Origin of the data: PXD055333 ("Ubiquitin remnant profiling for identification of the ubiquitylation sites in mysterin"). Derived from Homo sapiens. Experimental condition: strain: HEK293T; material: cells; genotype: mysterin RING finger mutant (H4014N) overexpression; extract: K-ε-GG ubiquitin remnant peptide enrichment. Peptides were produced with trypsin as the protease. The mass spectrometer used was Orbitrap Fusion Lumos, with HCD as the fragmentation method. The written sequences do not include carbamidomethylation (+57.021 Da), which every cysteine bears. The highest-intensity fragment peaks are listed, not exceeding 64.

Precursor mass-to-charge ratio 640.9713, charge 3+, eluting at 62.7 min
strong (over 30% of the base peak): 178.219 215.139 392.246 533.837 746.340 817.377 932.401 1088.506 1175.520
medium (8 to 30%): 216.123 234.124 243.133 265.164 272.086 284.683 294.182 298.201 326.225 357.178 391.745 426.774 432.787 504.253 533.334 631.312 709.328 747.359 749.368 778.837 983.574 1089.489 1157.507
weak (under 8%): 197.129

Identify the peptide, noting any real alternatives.
IENFK[GG]SGVDADSSYFK
Est. probability: 99%
Lower-ranked matches: none close

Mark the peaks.
932.40 y8, 1175.52 y11, 215.14 a2, 817.38 y7, 746.34 y6, 1088.51 y10, 631.31 y5, 243.13 b2, 357.18 b3, 1157.51 y11-H2O, 504.25 b4, 709.33 y12^2+, 294.18 y2

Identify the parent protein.
Dehydrogenase/reductase SDR family member 7 (DHRS7, Q9Y394), residues 317 to 332.

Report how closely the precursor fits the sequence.
The deviation from the calculated m/z of 640.9707 is +1.0 ppm.